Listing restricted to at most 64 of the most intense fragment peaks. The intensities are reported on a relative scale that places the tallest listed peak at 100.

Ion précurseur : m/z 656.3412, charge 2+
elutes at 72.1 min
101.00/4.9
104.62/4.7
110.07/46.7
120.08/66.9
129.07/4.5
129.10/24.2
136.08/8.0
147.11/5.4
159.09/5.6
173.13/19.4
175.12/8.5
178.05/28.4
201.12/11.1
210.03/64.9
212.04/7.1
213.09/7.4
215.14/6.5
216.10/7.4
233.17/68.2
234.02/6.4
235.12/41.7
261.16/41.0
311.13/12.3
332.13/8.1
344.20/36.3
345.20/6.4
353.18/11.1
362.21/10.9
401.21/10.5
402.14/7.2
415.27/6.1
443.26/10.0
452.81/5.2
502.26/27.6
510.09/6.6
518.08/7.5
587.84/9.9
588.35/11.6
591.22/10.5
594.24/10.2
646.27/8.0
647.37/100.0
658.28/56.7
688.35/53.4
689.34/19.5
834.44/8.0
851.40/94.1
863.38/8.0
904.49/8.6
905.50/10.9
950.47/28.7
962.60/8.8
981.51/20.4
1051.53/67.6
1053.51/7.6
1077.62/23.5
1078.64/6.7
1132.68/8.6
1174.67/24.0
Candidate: FLTVYWTPER (prob. 0.99)
Bonds covered: 7 of 9; Protein: Intercellular adhesion molecule 1 (ICAM1, P05362); Protein positions: 106-115; Observed mass: 1310.668 Da; Termini: one end was not made by the enzyme; Order not shown by the fragments: F1-L2, P8-E9
Fragment assignments: 120.08: imm(F), 136.08: imm(Y), 159.09: imm(W), 173.13: internal TV-CO, 175.12: y1, 201.12: internal TV, 215.14: internal LT, 233.17: a2, 261.16: b2, 344.20: b3-H2O, 362.21: b3, 401.21: y3, 443.26: b4-H2O, 502.26: y4, 688.35: y5, 851.40: y6, 950.47: y7, 1051.53: y8

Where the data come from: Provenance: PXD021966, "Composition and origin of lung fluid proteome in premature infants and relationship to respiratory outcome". Species sampled: Homo sapiens. Global proteomics of tracheal aspirate and plasma from intubated extremely premature infants with lung injury, to find the composition and origin of lung fluid proteins and candidate biomarkers of later respiratory outcome. This deposit contains tracheal aspirate and plasma runs from different infants. The sample: material: tracheal aspirate; clinical group: intubated premature infant with lung injury. Protease for the digest: trypsin. Mass spectrometer Q Exactive, fragmentation HCD.